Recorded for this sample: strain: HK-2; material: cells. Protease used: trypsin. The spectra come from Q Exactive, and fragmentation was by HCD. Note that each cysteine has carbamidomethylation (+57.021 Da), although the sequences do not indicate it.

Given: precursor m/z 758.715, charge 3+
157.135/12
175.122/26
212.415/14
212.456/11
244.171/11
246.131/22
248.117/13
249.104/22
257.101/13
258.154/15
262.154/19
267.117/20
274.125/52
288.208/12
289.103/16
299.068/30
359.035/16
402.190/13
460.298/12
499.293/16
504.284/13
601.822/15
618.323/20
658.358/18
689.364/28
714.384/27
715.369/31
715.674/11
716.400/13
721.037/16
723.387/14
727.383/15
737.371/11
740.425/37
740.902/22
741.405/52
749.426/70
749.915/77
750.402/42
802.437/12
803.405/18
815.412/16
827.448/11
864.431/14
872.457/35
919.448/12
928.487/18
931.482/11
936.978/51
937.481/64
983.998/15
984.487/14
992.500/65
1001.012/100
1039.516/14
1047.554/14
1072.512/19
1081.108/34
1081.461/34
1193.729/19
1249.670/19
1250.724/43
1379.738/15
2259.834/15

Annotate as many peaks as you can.
  504.284 y4
  618.323 y5
  689.364 y6
  802.437 y7
  931.482 y8
  601.822 y10²⁺
  658.358 y11²⁺
  815.412 y13²⁺
  872.457 y14²⁺
  936.978 y15²⁺
  1001.012 y16²⁺
  274.125 b2
  402.190 b3
  992.500 y16-NH3²⁺
  1072.512 y17-NH3²⁺
  246.131 a2
  937.481 y15²⁺+i

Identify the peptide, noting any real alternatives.
LCQENQWLRDELANTQQK (99%)

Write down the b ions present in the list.
b2 and b3.